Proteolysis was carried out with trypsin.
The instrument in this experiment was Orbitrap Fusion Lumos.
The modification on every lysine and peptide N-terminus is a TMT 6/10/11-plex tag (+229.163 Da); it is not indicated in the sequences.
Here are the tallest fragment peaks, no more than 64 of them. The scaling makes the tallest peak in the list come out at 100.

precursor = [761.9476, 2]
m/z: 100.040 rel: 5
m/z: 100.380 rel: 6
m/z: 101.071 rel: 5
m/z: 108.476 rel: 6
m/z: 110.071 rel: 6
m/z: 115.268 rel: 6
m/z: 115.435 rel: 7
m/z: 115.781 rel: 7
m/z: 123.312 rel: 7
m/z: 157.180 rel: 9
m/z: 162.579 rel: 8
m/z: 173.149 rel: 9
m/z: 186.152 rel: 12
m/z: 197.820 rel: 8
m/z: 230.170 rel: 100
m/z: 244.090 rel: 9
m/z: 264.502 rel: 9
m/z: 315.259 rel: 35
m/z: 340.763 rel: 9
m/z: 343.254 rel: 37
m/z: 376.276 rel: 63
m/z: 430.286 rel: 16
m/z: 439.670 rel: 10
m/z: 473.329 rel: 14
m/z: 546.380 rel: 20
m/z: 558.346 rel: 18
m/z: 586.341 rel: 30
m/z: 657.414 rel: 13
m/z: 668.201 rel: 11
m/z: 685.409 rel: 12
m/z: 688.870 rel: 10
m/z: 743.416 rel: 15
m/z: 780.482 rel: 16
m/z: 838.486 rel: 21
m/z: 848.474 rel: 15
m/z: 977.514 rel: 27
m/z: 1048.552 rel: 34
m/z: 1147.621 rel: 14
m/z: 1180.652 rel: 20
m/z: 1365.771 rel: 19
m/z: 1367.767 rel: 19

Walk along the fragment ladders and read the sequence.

The precursor at m/z 761.9476, charge 2+, has a neutral mass of 1521.881 Da.

y series, read from the C-terminus, beginning at water plus a proton (19.018):
y1 376.276: +357.258 = K(+229.16)
y3 546.380: +170.104 = possibly A + V, or G + L/I
y5 838.486: +292.106 = possibly E + Y
y 1180.652: +342.166 = possibly R + W
Final y -> MH+: 342.24 = L/I with the terminal +229.16

The b ions, taken from the N-terminus, build up from a proton (1.007):
b1 343.254: +342.247 = L/I with the terminal +229.16
b3 586.341: +243.087 = possibly D + Q, or E + N, or G + W
b4 685.409: +99.068 = V
b5 848.474: +163.065 = Y
b6 977.514: +129.040 = E
b7 1048.552: +71.038 = A
b8 1147.621: +99.069 = V
How far from the last b ion to MH+ minus water? 357.26 = K(+229.16)

Result: L<243.087>VYEAVK, incomplete where a mass is shown. Leu and Ile weigh the same, so both are written L.

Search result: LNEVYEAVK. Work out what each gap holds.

NE weighs 243.086, for the gap of 243.087.
The whole peptide comes to 1521.881 Da, against 1521.881 measured.

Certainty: 0.99
Marked peaks:
230.17 → tag ion
315.26 → a1
343.25 → b1
376.28 → y1
546.38 → y3
558.35 → a3
586.34 → b3
657.41 → y4-H2O
685.41 → b4
838.49 → y5
848.47 → b5
977.51 → b6
1048.55 → b7
1147.62 → b8
1180.65 → y8